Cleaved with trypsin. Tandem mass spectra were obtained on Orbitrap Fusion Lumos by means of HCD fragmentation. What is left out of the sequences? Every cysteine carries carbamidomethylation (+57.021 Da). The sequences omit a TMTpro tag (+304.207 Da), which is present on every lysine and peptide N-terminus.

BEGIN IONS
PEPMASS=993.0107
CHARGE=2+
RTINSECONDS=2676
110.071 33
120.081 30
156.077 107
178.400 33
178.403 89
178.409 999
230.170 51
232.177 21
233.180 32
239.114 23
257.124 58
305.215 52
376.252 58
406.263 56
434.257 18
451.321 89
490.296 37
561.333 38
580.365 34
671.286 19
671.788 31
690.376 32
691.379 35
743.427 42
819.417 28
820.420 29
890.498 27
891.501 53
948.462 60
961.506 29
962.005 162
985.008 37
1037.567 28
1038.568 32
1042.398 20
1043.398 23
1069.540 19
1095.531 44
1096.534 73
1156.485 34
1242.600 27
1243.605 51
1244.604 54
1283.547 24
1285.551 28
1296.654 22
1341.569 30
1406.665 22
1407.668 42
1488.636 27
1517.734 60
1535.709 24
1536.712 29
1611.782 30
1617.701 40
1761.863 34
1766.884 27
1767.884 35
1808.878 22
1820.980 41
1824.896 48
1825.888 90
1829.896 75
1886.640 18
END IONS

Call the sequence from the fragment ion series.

Precursor m/z = 993.0107, charge = 2+, neutral mass = 1984.007 Da.

Series: y; read from: C-terminus; start: water plus a proton (19.018):
y1 451.321: +432.303 = K(+304.21)
y2 580.365: +129.044 = E
y3 743.427: +163.062 = Y
y4 890.498: +147.071 = F
y5 1037.567: +147.069 = F
From the final y ion to the full peptide (MH+): 947.45 = a gap, left open

b ladder from the N-terminus, baseline proton = 1.007:
b1 376.252: +375.245 = A with the terminal +304.21
b2 490.296: +114.044 = N
b3 561.333: +71.037 = A
b4 690.376: +129.043 = E
b5 819.417: +129.041 = E
b6 948.462: +129.045 = E
b7 1095.531: +147.069 = F
b8 1242.600: +147.069 = F
Remaining mass between the last b ion and MH+ - H2O: 724.40 = a gap, left open

The sequence assigned to this spectrum is ANAEEEFFYEK, and its computed mass is 1984.008 Da.

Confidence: secure
Fragment assignments: 451.321 (y1); 580.365 (y2); 743.427 (y3); 890.498 (y4); 1037.567 (y5); 376.252 (b1); 490.296 (b2); 561.333 (b3); 690.376 (b4); 819.417 (b5); 948.462 (b6); 1095.531 (b7); 1242.600 (b8); 1407.668 (y8-NH3); 120.081 (immonium F); 305.215 (tag ion); 820.420 (b5 isotope); 1038.568 (y5 isotope)